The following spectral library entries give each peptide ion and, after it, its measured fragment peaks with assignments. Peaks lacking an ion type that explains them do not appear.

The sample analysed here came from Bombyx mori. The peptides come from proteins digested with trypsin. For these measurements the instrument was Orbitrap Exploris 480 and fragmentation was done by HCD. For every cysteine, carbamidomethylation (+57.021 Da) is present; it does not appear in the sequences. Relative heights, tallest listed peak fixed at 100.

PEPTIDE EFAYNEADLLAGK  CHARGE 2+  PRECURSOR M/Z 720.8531
204.135/51 <y2>
249.124/100 <a2>
259.109/20 <b2-H2O>
275.172/45 <y3>
277.119/46 <b2>
330.146/16 <b3-H2O>
348.156/20 <b3>
388.257/24 <y4>
501.340/18 <y5>
616.368/17 <y6>
687.407/30 <y7>
816.449/27 <y8>
930.492/51 <y9>
1093.556/28 <y10>
1164.594/24 <y11>
Match confidence: 99%

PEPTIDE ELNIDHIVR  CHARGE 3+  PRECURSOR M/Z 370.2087
175.119/100 <y1>
215.139/93 <a2>
225.124/27 <b2-H2O>
262.669/78 <y4 2+>
274.188/45 <y2>
311.177/18 <y5-H2O 2+>
320.182/56 <y5 2+>
376.725/21 <y6 2+>
387.272/69 <y3>
425.233/43 <y7-NH3 2+>
433.747/18 <y7 2+>
524.332/86 <y4>
639.359/96 <y5>
Match confidence: 99%

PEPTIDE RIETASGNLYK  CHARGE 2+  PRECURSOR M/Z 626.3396
130.087/32 <y1-NH3>
136.076/100 <immonium Y>
147.113/60 <y1>
172.072/6 <internal GN>
259.104/6 <internal SGN>
292.167/7 <y2-H2O>
310.177/49 <y2>
349.189/5 <b7-H2O 2+>
399.239/6 <b3>
415.214/6 <b8 2+>
423.263/7 <y3>
471.755/5 <b9 2+>
500.284/3 <b4>
571.322/11 <b5>
617.339/5 <p-H2O 2+>
617.832/15 <p-NH3 2+>
658.354/8 <b6>
715.375/20 <b7>
801.424/8 <a8>
812.393/8 <b8-NH3>
829.418/94 <b8>
914.508/58 <a9>
925.481/5 <b9-NH3>
942.503/60 <b9>
1077.571/23 <a10>
1088.542/3 <b10-NH3>
1105.566/25 <b10>
Match confidence: 99%

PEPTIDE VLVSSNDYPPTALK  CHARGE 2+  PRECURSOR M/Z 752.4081
185.165/83 <a2>
187.108/10 <internal VS>
213.160/100 <b2>
260.198/26 <y2>
312.231/7 <b3>
367.199/6 <internal PPTA>
404.141/6 <internal SSND>
480.285/8 <internal PPTAL>
529.336/11 <y5>
626.389/100 <y6>
789.454/30 <y7>
904.487/8 <y8>
1018.522/10 <y9>
1105.559/17 <y10>
1192.587/35 <y11>
1291.660/18 <y12>
Match confidence: 99%